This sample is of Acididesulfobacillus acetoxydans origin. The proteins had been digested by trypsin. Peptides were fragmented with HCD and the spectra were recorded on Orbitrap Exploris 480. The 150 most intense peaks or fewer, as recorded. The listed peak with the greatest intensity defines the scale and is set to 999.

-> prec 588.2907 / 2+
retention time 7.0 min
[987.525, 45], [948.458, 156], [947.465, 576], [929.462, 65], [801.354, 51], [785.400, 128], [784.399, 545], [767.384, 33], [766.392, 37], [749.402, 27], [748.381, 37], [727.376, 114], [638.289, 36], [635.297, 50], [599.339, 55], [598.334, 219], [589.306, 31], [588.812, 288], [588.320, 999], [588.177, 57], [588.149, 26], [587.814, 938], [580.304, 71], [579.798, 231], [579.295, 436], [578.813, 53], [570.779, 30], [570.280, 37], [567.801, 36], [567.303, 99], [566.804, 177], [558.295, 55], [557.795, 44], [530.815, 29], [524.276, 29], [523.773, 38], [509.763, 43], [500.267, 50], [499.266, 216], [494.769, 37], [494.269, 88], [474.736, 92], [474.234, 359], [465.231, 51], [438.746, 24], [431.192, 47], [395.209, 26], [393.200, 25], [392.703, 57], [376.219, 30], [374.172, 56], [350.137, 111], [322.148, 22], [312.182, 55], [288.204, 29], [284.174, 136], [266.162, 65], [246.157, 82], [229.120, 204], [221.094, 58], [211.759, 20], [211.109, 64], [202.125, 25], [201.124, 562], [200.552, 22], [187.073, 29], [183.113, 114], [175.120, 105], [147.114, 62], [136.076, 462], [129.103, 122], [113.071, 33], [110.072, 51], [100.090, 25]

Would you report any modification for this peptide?
Nope.

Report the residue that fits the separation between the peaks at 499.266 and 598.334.
Subtraction gives 99.068, which matches the residue mass of valine (V) (99.068).

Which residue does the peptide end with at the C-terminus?
K, that is, lysine.

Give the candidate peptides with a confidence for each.
EVYGEVSQHK [99%]

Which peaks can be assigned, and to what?
Imm-H at 110.072, y_1-H2O at 129.103, Imm-Y at 136.076, y_1 at 147.114, int(GE) at 187.073, a_2 at 201.124, a_2 isotope at 202.125, b_2-H2O at 211.109, int(YG) at 221.094, b_2 at 229.120, y_2-H2O at 266.162, y_2 at 284.174, int(YGE) at 350.137, b_3-H2O at 374.172, y_7++ at 392.703, y_3-NH3 at 395.209, b_4-H2O at 431.192, y_8-H2O++ at 465.231, y_8++ at 474.234, y_8++ isotope at 474.736, y_4 at 499.266, y_4 isotope at 500.267, y_9++ at 523.773, y_9++ isotope at 524.276, y_5 at 598.334, y_5 isotope at 599.339, y_6 at 727.376, y_7-H2O at 766.392, y_7 at 784.399, y_7 isotope at 785.400, y_8-H2O at 929.462, y_8 at 947.465

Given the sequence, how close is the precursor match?
The computed m/z is 588.2882; the error is therefore +4.2 ppm.

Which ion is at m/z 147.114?
The peak at m/z 147.114 comes from y_1, that is, the last residue (K), charge 1+.

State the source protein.
4Fe-4S ferredoxin-type, iron-sulphur binding domain protein (DEACI_2563, A0A8S0WGH5), residues 120 to 129.

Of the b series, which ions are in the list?
b2.